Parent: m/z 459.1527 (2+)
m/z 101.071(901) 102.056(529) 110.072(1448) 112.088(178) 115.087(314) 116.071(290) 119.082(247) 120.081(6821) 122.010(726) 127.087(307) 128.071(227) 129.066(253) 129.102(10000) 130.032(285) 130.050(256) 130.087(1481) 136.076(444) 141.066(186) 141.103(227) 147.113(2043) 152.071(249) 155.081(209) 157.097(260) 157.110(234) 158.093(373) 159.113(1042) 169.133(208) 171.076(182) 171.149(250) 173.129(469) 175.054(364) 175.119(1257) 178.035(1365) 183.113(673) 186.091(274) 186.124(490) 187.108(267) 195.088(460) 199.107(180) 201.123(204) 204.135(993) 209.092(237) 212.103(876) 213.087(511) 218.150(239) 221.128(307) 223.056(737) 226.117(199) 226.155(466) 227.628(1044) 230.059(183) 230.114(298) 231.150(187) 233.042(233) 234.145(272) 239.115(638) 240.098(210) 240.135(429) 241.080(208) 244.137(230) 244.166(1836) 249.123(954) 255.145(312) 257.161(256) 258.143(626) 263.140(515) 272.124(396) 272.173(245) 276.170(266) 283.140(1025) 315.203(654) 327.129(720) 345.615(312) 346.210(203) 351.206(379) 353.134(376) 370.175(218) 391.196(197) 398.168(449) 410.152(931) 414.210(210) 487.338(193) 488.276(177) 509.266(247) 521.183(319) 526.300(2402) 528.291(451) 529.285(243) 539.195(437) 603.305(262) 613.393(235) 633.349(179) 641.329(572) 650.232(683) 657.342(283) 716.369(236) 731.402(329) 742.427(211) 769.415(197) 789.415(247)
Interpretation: C(+45.99)TQEGC(+45.99)GK
How sure: 90%
Chemical formula: C32H56N10O13S4
Theoretical neutral mass: 916.2911 Da
Share of listed intensity explained: 33%
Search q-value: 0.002
Organism: Homo sapiens
Interpreted peaks:
| m/z | ion |
|---|---|
| 101.071 | imm. Q |
| 102.056 | imm. E |
| 122.010 | a1 |
| 129.102 | y1-H2O |
| 130.087 | y1-NH3 |
| 147.113 | y1 |
| 186.124 | y2-H2O |
| 187.108 | y2-NH3 |
| 204.135 | y2 |
| 223.056 | a2 |
| 233.042 | b2-H2O |
| 353.134 | y3 |
| 410.152 | y4 |
| 521.183 | y5-H2O |
| 539.195 | y5 |
| 650.232 | y6-NH3 |

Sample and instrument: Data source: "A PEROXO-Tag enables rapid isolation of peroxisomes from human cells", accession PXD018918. The biological source of the sample is Homo sapiens. The study introduces a peroxisome-targeted 3XHA epitope tag (PEROXO-Tag) and an anti-HA immunoprecipitation workflow for rapid isolation of peroxisomes from HEK293T cells, characterised by proteomics. Conditions of this sample: strain: HEK293T; material: whole-cell lysate; extract: none (whole-cell digest); pool: Control-PEROXO and HA-PEROXO cells combined, high pH fractionated. The proteins were cleaved with trypsin. Analysis was carried out on Q Exactive HF-X.